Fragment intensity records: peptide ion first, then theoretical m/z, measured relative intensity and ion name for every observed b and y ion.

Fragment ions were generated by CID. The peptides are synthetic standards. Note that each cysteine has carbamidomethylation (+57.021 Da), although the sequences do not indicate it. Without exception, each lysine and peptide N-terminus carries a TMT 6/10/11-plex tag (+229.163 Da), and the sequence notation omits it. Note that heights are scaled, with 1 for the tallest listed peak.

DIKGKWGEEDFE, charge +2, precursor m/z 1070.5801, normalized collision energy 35
<peaks>
{"mz": 345.197, "int": 0.030} "b1"
{"mz": 708.453, "int": 0.060} "b6(2+)"
{"mz": 736.963, "int": 0.030} "b7(2+)"
{"mz": 801.485, "int": 0.200} "b8(2+)"
{"mz": 815.539, "int": 0.060} "b3"
{"mz": 841.943, "int": 0.030} "y10(2+)"
{"mz": 866.006, "int": 0.180} "b9(2+)"
{"mz": 872.561, "int": 0.020} "b4"
{"mz": 898.485, "int": 0.500} "y11(2+)"
{"mz": 911.342, "int": 0.020} "y7"
{"mz": 923.519, "int": 1.000} "b10(2+)"
{"mz": 997.054, "int": 0.160} "b11(2+)"
{"mz": 1229.818, "int": 0.040} "b5"
{"mz": 1268.600, "int": 0.020} "y8"
{"mz": 1325.621, "int": 0.070} "y9"
{"mz": 1682.879, "int": 0.020} "y10"
{"mz": 1795.963, "int": 0.030} "y11"
</peaks>

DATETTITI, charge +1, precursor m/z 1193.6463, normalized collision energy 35
<peaks>
{"mz": 345.197, "int": 0.030} "b1"
{"mz": 416.234, "int": 0.040} "b2"
{"mz": 517.282, "int": 0.070} "b3"
{"mz": 646.325, "int": 0.230} "b4"
{"mz": 747.372, "int": 0.230} "b5"
{"mz": 848.420, "int": 0.590} "b6"
{"mz": 849.456, "int": 0.020} "y8"
{"mz": 961.504, "int": 1.000} "b7"
{"mz": 1062.552, "int": 0.570} "b8"
</peaks>

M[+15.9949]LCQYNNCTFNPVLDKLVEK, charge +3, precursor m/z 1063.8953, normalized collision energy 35
<peaks>
{"mz": 376.276, "int": 0.333} "y1"
{"mz": 505.318, "int": 0.167} "y2"
{"mz": 537.868, "int": 1.000} "y5(2+)"
{"mz": 604.387, "int": 0.167} "y3"
{"mz": 717.471, "int": 0.167} "y4"
{"mz": 749.984, "int": 0.500} "y9(2+)"
{"mz": 807.006, "int": 0.333} "y10(2+)"
{"mz": 931.064, "int": 0.167} "y12(2+)"
{"mz": 1011.079, "int": 0.167} "y13(2+)"
{"mz": 1074.729, "int": 0.167} "y5"
{"mz": 1189.756, "int": 0.167} "y6"
{"mz": 1206.654, "int": 0.167} "y16(2+)"
{"mz": 1302.840, "int": 0.333} "y7"
{"mz": 1350.698, "int": 0.167} "y18(2+)"
{"mz": 1407.705, "int": 0.333} "b19(2+)"
{"mz": 1498.961, "int": 0.333} "y9"
</peaks>

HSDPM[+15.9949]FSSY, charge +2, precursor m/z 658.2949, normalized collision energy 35
<peaks>
{"mz": 269.113, "int": 0.123} "y2"
{"mz": 333.674, "int": 0.055} "b4(2+)"
{"mz": 356.145, "int": 0.096} "y3"
{"mz": 367.229, "int": 0.068} "b1"
{"mz": 407.192, "int": 0.904} "b5(2+)"
{"mz": 454.261, "int": 0.068} "b2"
{"mz": 480.726, "int": 0.932} "b6(2+)"
{"mz": 503.214, "int": 0.205} "y4"
{"mz": 524.242, "int": 0.575} "b7(2+)"
{"mz": 567.758, "int": 0.877} "b8(2+)"
{"mz": 569.288, "int": 1.000} "b3"
{"mz": 666.341, "int": 0.027} "b4"
{"mz": 747.302, "int": 0.548} "y6"
{"mz": 813.376, "int": 0.370} "b5"
{"mz": 862.329, "int": 0.041} "y7"
{"mz": 949.361, "int": 0.027} "y8"
{"mz": 960.445, "int": 0.384} "b6"
{"mz": 1047.477, "int": 0.110} "b7"
{"mz": 1134.509, "int": 0.027} "b8"
</peaks>

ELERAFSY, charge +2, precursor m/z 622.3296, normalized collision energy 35
<peaks>
{"mz": 269.113, "int": 0.227} "y2"
{"mz": 359.213, "int": 0.318} "b1"
{"mz": 379.224, "int": 0.545} "b4(2+)"
{"mz": 414.742, "int": 0.182} "b5(2+)"
{"mz": 472.297, "int": 0.227} "b2"
{"mz": 488.277, "int": 0.455} "b6(2+)"
{"mz": 531.793, "int": 1.000} "b7(2+)"
{"mz": 601.339, "int": 0.682} "b3"
{"mz": 643.320, "int": 0.409} "y5"
{"mz": 772.362, "int": 0.136} "y6"
{"mz": 885.446, "int": 0.500} "y7"
{"mz": 975.546, "int": 0.045} "b6"
</peaks>

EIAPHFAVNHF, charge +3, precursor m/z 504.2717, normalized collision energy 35
<peaks>
{"mz": 166.086, "int": 0.083} "y1"
{"mz": 303.145, "int": 0.056} "y2"
{"mz": 359.213, "int": 0.097} "b1"
{"mz": 367.685, "int": 0.083} "y6(2+)"
{"mz": 389.226, "int": 1.000} "b5(2+)"
{"mz": 417.188, "int": 0.069} "y3"
{"mz": 436.214, "int": 0.056} "y7(2+)"
{"mz": 462.761, "int": 0.583} "b6(2+)"
{"mz": 472.297, "int": 0.097} "b2"
{"mz": 484.741, "int": 0.236} "y8(2+)"
{"mz": 516.257, "int": 0.056} "y4"
{"mz": 543.334, "int": 0.444} "b3"
{"mz": 547.813, "int": 0.181} "b8(2+)"
{"mz": 576.801, "int": 0.056} "y10(2+)"
{"mz": 587.294, "int": 0.319} "y5"
{"mz": 604.835, "int": 0.902} "b9(2+)"
{"mz": 640.387, "int": 0.222} "b4"
{"mz": 673.364, "int": 0.292} "b10(2+)"
{"mz": 734.362, "int": 0.417} "y6"
{"mz": 777.446, "int": 0.056} "b5"
{"mz": 871.421, "int": 0.028} "y7"
</peaks>

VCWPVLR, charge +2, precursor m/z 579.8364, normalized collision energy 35
<peaks>
{"mz": 175.119, "int": 0.210} "y1"
{"mz": 288.203, "int": 0.040} "y2"
{"mz": 329.239, "int": 0.330} "b1"
{"mz": 387.271, "int": 0.180} "y3"
{"mz": 484.324, "int": 0.350} "y4"
{"mz": 489.269, "int": 0.340} "b2"
{"mz": 670.404, "int": 0.210} "y5"
{"mz": 675.349, "int": 0.820} "b3"
{"mz": 772.401, "int": 0.050} "b4"
{"mz": 830.434, "int": 0.840} "y6"
{"mz": 871.470, "int": 1.000} "b5"
{"mz": 984.554, "int": 0.820} "b6"
</peaks>

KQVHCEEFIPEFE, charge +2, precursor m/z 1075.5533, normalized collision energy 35
<peaks>
{"mz": 521.224, "int": 0.140} "y4"
{"mz": 587.428, "int": 0.020} "b1"
{"mz": 620.847, "int": 0.070} "b6(2+)"
{"mz": 634.308, "int": 0.010} "y5"
{"mz": 685.369, "int": 0.170} "b7(2+)"
{"mz": 715.487, "int": 0.020} "b2"
{"mz": 758.903, "int": 0.770} "b8(2+)"
{"mz": 814.555, "int": 0.070} "b3"
{"mz": 815.445, "int": 1.000} "b9(2+)"
{"mz": 863.971, "int": 0.020} "b10(2+)"
{"mz": 928.492, "int": 0.210} "b11(2+)"
{"mz": 951.614, "int": 0.050} "b4"
{"mz": 1002.027, "int": 0.110} "b12(2+)"
{"mz": 1240.687, "int": 0.020} "b6"
{"mz": 1369.730, "int": 0.030} "b7"
{"mz": 1516.798, "int": 0.060} "b8"
{"mz": 1629.882, "int": 0.330} "b9"
</peaks>